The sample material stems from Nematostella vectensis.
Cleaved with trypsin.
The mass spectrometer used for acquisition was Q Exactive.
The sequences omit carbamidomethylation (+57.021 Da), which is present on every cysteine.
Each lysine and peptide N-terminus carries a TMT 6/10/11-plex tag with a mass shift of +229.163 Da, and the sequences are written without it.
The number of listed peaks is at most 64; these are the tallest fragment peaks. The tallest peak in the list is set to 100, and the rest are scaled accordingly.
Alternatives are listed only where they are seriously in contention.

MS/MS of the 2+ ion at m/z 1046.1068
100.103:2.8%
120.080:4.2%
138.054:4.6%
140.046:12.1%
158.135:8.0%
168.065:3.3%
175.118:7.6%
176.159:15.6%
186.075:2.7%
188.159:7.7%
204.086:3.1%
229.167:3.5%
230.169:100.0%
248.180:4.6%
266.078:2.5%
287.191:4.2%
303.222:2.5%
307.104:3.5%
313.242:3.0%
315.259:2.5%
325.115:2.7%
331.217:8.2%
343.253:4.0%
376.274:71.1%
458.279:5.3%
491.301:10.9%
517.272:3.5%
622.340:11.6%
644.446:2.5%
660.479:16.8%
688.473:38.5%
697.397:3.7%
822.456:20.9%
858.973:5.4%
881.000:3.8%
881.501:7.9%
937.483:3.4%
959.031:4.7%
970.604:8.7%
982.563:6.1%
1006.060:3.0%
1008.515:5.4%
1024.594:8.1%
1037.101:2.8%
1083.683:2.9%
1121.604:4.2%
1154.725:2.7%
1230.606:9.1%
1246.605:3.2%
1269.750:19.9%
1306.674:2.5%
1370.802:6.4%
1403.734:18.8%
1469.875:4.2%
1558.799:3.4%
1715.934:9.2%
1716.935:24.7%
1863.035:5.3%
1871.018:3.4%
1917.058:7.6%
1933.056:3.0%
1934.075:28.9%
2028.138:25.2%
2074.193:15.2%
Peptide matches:
* TKPGQLADTVMDK	99%
Modified residues: only the fixed ones
Error: -1.1 ppm
Bonds covered: 11 of 12
Observed mass: 2090.199 Da
Order not fixed by the main ion series: G4-Q5
Peak identities: whole tag 230.17, y1+ 376.27, b2+ 688.47, y5+ 822.46, b8+ 1269.75, y11+ 1403.73, a2+ 660.48, y3+ 622.34, y2+ 491.30, b12+ 1715.93, b5+ 970.60, b1+ 331.22, y12++ M+1 881.50, b9+ 1370.80, y7+ 1008.52, y8+ 1121.60, b10+ 1469.88, y12++ 881.00, y6+ 937.48, b6+ 1083.68, prec-H2O++ 1037.10, b7+ 1154.73, a1+ 303.22, y10+ 1306.67